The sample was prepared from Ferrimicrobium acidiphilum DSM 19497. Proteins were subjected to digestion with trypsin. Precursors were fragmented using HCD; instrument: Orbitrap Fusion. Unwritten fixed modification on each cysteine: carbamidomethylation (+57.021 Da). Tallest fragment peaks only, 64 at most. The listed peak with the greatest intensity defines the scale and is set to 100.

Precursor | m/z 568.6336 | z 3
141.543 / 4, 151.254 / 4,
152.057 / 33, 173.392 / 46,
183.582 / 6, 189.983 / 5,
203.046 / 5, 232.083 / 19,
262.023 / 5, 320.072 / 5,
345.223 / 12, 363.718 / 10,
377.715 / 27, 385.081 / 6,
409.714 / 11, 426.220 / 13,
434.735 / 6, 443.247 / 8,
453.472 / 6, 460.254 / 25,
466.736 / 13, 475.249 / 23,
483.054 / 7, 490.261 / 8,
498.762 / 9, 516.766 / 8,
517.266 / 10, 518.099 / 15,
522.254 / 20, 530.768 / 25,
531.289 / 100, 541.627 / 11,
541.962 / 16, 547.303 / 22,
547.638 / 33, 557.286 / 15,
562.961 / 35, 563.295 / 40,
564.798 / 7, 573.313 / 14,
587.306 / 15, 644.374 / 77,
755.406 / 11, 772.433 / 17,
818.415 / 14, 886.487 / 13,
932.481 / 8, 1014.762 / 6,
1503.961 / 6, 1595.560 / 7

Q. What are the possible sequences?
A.
* RKLESGM[Oxidation]NQLADAVR | near certain

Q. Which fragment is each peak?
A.
- 345.223: y3
- 460.254: y4
- 531.289: y5
- 644.374: y6
- 772.433: y7
- 886.487: y8
- 517.266: y9 2+
- 818.415: b7
- 409.714: b7 2+
- 466.736: b8 2+
- 530.768: b9 2+
- 587.306: b10 2+
- 755.406: y7-NH3
- 377.715: y7-H2O 2+
- 434.735: y8-H2O 2+
- 522.254: b9-NH3 2+
- 547.303: precursor-CH4SO 3+
- 562.961: precursor-NH3 3+
- 547.638: precursor-CH4SO 3+ 13C
- 563.295: precursor-NH3 3+ 13C